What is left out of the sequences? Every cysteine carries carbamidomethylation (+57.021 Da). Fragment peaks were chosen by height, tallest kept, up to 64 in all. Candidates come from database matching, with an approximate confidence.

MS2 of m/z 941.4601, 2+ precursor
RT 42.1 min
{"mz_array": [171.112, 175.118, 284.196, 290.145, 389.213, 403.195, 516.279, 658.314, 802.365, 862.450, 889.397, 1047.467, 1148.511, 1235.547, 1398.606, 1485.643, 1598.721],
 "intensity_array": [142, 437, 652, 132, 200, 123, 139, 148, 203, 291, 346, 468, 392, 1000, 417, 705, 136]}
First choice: VAILSYSTGTSGSGPDVDR
ID confidence: very high
Modified residues: none
Elemental formula: C79H128N22O31
Bond coverage: 13 of 18
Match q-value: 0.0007
Observed mass: 1880.906 Da
Fragment annotation:
m/z 175.118: y(1)
m/z 290.145: y(2)
m/z 389.213: y(3)
m/z 658.314: y(6)
m/z 802.365: y(8)
m/z 889.397: y(9)
m/z 1047.467: y(11)
m/z 1148.511: y(12)
m/z 1235.547: y(13)
m/z 1398.606: y(14)
m/z 1485.643: y(15)
m/z 1598.721: y(16)
m/z 171.112: b(2)
m/z 284.196: b(3)

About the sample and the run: The sample: organism: Homo sapiens; material: dental calculus (ancient). Protease for the digest: trypsin. Acquisition was done on Q Exactive HF.